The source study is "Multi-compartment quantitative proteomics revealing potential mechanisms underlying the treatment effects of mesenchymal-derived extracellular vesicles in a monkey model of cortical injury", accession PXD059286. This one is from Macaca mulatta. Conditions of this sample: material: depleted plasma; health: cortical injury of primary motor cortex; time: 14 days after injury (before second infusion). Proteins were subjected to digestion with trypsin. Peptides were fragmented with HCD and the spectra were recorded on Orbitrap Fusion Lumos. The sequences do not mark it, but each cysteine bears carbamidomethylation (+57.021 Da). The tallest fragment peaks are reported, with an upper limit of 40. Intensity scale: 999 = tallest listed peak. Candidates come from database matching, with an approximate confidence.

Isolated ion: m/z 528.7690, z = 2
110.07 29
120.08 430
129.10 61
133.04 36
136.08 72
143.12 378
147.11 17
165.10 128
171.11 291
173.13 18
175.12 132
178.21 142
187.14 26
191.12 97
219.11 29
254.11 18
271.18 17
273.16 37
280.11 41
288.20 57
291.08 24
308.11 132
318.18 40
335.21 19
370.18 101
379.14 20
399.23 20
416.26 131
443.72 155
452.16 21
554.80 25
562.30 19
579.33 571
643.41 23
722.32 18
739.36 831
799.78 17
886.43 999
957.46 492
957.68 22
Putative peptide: VAFCYQIR
Posterior probability: 0.99
Alternative assignments: nothing close
Modifications: only the fixed ones; Elemental formula: C48H73N13O12S; Monoisotopic mass: 1055.5222 Da; Precursor mass error: +1.1 ppm; Share of listed intensity explained: 89%; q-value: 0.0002; Residues whose order the peaks leave open: none
Fragment ions: 175.12 [y(1)], 288.20 [y(2)], 416.26 [y(3)], 579.33 [y(4)], 739.36 [y(5)], 370.18 [y(5)++], 886.43 [y(6)], 443.72 [y(6)++], 957.46 [y(7)], 171.11 [b(2)], 318.18 [b(3)], 271.18 [y(2)-NH3], 399.23 [y(3)-NH3], 562.30 [y(4)-NH3], 143.12 [a(2)], 191.12 [internal-AF-CO], 219.11 [internal-AF], 280.11 [internal-FC-CO], 308.11 [internal-FC], 379.14 [internal-AFC], 452.16 [internal-CYQ], 120.08 [immonium F], 133.04 [immonium C(cam)], 136.08 [immonium Y]